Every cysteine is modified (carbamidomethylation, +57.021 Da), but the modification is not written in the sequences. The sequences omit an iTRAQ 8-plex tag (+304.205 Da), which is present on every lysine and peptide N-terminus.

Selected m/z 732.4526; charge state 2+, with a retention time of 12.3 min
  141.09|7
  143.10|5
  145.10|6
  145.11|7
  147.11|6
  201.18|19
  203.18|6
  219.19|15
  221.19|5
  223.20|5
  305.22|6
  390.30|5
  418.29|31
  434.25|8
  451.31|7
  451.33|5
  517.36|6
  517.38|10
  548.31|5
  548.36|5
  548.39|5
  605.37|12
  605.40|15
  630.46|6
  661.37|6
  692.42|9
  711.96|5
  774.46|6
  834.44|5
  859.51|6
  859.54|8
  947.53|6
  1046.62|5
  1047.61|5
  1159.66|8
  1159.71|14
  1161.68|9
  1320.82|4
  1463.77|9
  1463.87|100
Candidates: {"IVINDGPK": "confident"}
Modified residues: only the fixed ones
Formula: C52[13C]14H114N16[15N]2O18
Cleavages seen: 6 of 7
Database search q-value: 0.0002
Order not shown by the fragments: N4-D5
Fragment assignments: 418.29 -> b_1; 605.40 -> y_3; 451.31 -> y_1; 947.53 -> y_6; 630.46 -> b_3; 859.51 -> b_5; 517.36 -> b_2; 1046.62 -> y_7; 548.36 -> y_2; 834.44 -> y_5; 390.30 -> a_1

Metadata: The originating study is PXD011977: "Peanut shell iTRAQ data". Sample origin: Arachis hypogaea. The sample: run type: fraction series; material: shell; extract: high-pH reversed-phase peptide fraction; itraq channels: mixed treatment conditions. The digesting enzyme was trypsin. Source instrument: TripleTOF 5600.